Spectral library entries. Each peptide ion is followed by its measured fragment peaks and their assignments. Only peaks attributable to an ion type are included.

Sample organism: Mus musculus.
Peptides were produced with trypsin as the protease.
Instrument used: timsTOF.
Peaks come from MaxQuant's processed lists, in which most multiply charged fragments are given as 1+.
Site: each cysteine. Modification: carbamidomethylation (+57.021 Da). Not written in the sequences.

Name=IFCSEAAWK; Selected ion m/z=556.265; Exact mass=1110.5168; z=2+
mz | height | assignment
84.04 | 9 | imm(E-18)
84.08 | 13 | imm(K-17)
86.10 | 100 | imm(L/I)
102.06 | 5 | imm(E)
120.08 | 41 | imm(F)
129.10 | 22 | y1-18
130.09 | 6 | y1-17
133.04 | 7 | imm(C(cam))
147.11 | 10 | y1
159.09 | 5 | imm(W)
233.16 | 27 | a2
261.16 | 4 | b2
333.19 | 5 | y2
404.23 | 3 | y3
448.15 | 2 | int CSEA
475.27 | 3 | y4
691.34 | 7 | y6
851.37 | 16 | y7
998.44 | 5 | y8
END
Estimated confidence: 0.99

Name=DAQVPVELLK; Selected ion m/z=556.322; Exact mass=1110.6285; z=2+
mz | height | assignment
84.04 | 28 | imm(E-18)
84.08 | 22 | imm(K-17)
86.10 | 100 | imm(L/I)
88.04 | 8 | a1
101.07 | 59 | imm(Q)
102.06 | 8 | imm(E)
129.10 | 33 | y1-18
130.09 | 12 | y1-17
147.11 | 22 | y1
159.08 | 28 | a2
169.13 | 7 | int VP-28
187.07 | 28 | b2
197.13 | 11 | int VP
200.10 | 4 | int AQ
200.14 | 20 | int QV-28
228.13 | 8 | int QV
260.20 | 5 | y2
297.12 | 4 | b3-18
315.13 | 34 | b3
326.17 | 13 | int PVE
373.28 | 5 | y3
414.20 | 4 | b4
439.25 | 19 | int PVEL
454.28 | 4 | y8-18^2
502.32 | 4 | y4
552.34 | 7 | int PVELL
698.44 | 71 | y6
797.52 | 12 | y7
908.55 | 3 | y8-17
END
Estimated confidence: 0.99

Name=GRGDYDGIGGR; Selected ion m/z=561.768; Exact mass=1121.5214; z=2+
mz | height | assignment
86.10 | 18 | imm(L/I)
88.04 | 2 | imm(D)
112.09 | 2 | imm(R-17)
136.08 | 9 | imm(Y)
158.09 | 3 | y1-17
175.12 | 6 | y1
197.10 | 3 | b2-17
228.14 | 2 | int GIG
272.14 | 3 | y3-17
289.16 | 2 | y3
386.18 | 4 | b4
459.27 | 13 | y5
552.77 | 2 | prec-18^2
553.26 | 2 | prec-17^2
664.27 | 8 | b6
737.36 | 4 | y7
909.40 | 4 | y9
1122.53 | 100 | prec
END
Estimated confidence: 0.99